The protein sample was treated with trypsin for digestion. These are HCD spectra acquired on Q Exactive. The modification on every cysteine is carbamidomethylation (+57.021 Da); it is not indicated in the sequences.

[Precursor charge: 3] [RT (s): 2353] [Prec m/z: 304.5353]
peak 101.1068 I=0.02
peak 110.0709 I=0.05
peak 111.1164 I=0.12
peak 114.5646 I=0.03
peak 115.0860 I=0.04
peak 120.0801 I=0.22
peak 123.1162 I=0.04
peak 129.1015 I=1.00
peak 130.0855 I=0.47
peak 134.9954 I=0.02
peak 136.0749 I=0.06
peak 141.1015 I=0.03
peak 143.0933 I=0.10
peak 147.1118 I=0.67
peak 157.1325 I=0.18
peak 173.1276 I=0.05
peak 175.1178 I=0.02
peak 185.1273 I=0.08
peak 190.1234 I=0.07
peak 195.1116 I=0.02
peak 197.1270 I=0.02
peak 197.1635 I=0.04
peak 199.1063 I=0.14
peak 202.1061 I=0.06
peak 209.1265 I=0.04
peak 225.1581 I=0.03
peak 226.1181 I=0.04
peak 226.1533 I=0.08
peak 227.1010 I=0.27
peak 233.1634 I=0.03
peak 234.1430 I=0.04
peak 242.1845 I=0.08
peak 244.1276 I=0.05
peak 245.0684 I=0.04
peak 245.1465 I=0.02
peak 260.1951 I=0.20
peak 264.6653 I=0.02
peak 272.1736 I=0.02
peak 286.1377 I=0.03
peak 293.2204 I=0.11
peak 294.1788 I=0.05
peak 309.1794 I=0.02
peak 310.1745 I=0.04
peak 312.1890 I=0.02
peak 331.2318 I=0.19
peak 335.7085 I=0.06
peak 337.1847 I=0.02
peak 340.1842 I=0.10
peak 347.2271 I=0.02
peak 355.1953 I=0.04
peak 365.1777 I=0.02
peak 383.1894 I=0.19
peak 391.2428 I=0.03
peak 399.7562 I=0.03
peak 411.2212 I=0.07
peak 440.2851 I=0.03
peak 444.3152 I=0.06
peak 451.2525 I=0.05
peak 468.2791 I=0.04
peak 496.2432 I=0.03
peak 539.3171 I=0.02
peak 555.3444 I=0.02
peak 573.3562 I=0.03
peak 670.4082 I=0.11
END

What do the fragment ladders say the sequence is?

The neutral mass is 910.584 Da for the 3+ precursor at m/z 304.5353.

From a start of water plus a proton (19.018), the y ions read from the C-terminal end:
y1 147.1118: +128.0940 = K
y2 260.1951: +113.0833 = L/I
y3 331.2318: +71.0367 = A
y4 444.3152: +113.0834 = L/I
y5 573.3562: +129.0410 = E
y6 670.4082: +97.0520 = P
The whole peptide (MH+) lies 241.18 above the last y ion, matching tentatively K + L/I, order unknown

Reading from the N-terminal end, the b series starts at a proton (1.007):
b2 242.1845: +241.1772 = tentatively K + L/I, order unknown
b4 468.2791: +226.0946 = tentatively E + P, order unknown

Together the steps give (241.1772 Da)PELALK, with each open stretch written as its mass. Each L may be isoleucine.

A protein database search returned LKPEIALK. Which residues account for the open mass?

241.1772: LK, 241.179 by calculation
The peptide's calculated mass is 910.585 Da.

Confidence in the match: 0.99
Ion assignments: 147.11 [y1 +K], 260.20 [y2 +L], 331.23 [y3 +A], 444.32 [y4 +I], 573.36 [y5 +E], 670.41 [y6 +P], 335.71 [y6(2+)], 399.76 [y7(2+) +K], 242.18 [b2 +LK], 468.28 [b4 +PE], 129.10 [y1-18], 130.09 [y1-17], 555.34 [y5-18], 391.24 [y7-17(2+)], 225.16 [b2-17], 451.25 [b4-17], 440.29 [a4], 337.18 [int KPE-18], 340.18 [int PEI], 355.20 [int KPE], 411.22 [int PEIA], 101.11 [immonium K]